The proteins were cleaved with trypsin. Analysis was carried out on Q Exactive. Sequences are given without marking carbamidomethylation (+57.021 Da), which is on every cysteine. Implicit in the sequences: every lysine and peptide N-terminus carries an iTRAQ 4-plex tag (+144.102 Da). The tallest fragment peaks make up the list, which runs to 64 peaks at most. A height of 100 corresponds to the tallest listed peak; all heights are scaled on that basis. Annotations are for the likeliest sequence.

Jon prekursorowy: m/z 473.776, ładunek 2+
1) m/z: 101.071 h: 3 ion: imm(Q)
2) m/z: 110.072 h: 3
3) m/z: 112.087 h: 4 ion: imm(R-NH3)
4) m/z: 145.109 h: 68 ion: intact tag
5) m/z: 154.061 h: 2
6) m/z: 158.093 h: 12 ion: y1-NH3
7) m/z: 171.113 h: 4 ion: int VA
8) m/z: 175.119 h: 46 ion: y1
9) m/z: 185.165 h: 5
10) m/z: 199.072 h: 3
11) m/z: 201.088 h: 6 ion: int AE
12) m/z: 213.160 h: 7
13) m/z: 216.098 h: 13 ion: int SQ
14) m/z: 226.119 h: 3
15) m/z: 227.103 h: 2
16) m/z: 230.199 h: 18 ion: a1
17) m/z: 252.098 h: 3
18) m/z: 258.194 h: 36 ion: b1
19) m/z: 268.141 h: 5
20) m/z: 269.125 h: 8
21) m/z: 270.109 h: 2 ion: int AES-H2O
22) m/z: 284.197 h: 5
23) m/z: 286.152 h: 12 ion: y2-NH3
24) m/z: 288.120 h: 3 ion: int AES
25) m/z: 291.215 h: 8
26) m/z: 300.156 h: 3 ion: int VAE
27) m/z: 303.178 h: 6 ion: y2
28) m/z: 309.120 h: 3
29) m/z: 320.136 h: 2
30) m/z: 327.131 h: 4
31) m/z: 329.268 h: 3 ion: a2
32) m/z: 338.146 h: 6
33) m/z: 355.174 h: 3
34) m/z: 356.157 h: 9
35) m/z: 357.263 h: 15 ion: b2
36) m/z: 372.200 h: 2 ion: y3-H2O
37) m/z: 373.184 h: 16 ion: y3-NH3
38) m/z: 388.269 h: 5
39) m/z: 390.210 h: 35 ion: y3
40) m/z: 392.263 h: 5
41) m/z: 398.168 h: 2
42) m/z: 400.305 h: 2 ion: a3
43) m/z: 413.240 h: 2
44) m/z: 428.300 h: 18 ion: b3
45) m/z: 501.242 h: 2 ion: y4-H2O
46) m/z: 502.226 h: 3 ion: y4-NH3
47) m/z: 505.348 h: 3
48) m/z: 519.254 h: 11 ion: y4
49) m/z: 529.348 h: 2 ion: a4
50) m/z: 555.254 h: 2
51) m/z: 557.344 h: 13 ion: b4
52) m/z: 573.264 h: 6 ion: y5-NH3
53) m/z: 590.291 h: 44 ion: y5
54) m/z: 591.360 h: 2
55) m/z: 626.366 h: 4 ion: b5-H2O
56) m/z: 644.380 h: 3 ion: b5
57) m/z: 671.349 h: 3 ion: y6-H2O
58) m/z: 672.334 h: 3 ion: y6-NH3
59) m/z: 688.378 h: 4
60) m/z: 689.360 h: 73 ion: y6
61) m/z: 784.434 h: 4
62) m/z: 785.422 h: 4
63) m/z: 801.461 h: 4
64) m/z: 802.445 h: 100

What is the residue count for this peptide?
7 residues long.

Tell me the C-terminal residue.
Arginine, written R.

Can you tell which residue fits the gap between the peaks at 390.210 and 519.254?
That is a gap of 129.044, so it matches glutamate (E) (residue mass 129.043).

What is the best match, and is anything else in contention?
1. LVAESQR, 0.99

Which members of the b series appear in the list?
b1, b2, b3, b4 and b5.

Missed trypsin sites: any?
None.